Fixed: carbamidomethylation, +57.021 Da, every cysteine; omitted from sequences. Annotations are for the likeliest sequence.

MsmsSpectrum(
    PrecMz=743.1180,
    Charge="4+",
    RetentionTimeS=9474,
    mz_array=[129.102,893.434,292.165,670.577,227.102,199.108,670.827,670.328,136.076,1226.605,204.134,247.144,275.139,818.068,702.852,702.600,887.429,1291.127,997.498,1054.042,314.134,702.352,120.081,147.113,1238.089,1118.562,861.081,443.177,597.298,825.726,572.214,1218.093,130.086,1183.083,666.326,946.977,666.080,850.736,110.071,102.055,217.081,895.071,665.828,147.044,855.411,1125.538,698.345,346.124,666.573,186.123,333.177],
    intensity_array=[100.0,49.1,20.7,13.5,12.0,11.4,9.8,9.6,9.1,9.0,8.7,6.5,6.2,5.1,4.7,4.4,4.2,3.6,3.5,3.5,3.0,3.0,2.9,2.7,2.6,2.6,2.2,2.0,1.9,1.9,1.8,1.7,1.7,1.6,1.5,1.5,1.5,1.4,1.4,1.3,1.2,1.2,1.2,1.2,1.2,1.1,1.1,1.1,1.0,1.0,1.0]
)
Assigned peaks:
| m/z | ion |
|---|---|
| 147.113 | y1 |
| 204.134 | y2 |
| 333.177 | y3 |
| 597.298 | y9^2 |
| 946.977 | y15^2 |
| 997.498 | y16^2 |
| 1054.042 | y17^2 |
| 1118.562 | y18^2 |
| 1183.083 | y19^2 |
| 1226.605 | y20^2 |
| 818.068 | y20^3 |
| 1291.127 | y21^2 |
| 861.081 | y21^3 |
| 893.434 | y22^3 |
| 670.328 | y22^4 |
| 702.352 | y23^4 |
| 292.165 | b2 |
| 129.102 | y1-H2O |
| 130.086 | y1-NH3 |
| 186.123 | y2-H2O |
| 1218.093 | y20-NH3^2 |
| 275.139 | b2-NH3 |
| 199.108 | int. PE-CO |
| 217.081 | int. ES |
| 227.102 | int. PE |
| 314.134 | int. PES |
| 346.124 | int. ESE |
| 443.177 | int. PESE |
| 102.055 | E immonium |
| 110.071 | H immonium |
| 120.081 | F immonium |
| 136.076 | Y immonium |
| 670.577 | y22^4 M+1 |
| 670.827 | y22^4 M+2 |
| 702.600 | y23^4 M+1 |
| 702.852 | y23^4 M+2 |
Best candidate: YKPESEELTAERITEFCHRFLEGK (near certain, 99%)
Formula: C131H201N35O42S
Mass error: +1.3 ppm
Neutral mass: 2968.443 Da
Stretches of unproven order: A10-E15, F16-L21

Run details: Species of origin: Homo sapiens. Recorded for this sample: method: Q Exactive, LC-MS/MS. The sample was digested using trypsin. Fragmentation technique: HCD.